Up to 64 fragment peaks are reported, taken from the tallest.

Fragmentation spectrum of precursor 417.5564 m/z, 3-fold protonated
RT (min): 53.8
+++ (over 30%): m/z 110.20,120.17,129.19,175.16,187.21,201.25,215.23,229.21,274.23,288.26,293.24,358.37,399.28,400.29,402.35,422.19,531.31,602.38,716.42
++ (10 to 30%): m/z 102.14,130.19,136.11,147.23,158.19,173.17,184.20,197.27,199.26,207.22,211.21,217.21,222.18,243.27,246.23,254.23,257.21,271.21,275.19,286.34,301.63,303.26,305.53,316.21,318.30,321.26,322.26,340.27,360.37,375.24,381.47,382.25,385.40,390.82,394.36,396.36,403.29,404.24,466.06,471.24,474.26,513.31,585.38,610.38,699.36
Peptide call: [Acetyl]-MFTINAEVRK
Confidence: 0.99
Other contenders: none found
Mods: acetylation on the N-terminus
Chemical formula: C55H91N15O16S
Matched intensity: 24%
Observed mass: 1249.647 Da
Annotated peaks:
- 120.17: imm(F)
- 147.23: y1+
- 293.24: a2+
- 301.63: y5++
- 303.26: y2+
- 402.35: y3+
- 403.29: y3+ 13C
- 422.19: b3+
- 513.31: y4-H2O+
- 531.31: y4+
- 602.38: y5+
- 716.42: y6+

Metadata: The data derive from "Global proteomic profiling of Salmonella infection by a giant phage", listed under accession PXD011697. This sample is of Salmonella phage SPN3US origin. Proteins were proteolysed with trypsin. For these measurements the instrument was Orbitrap Fusion Lumos. Fragment masses are of low resolution, good to about 0.5 m/z.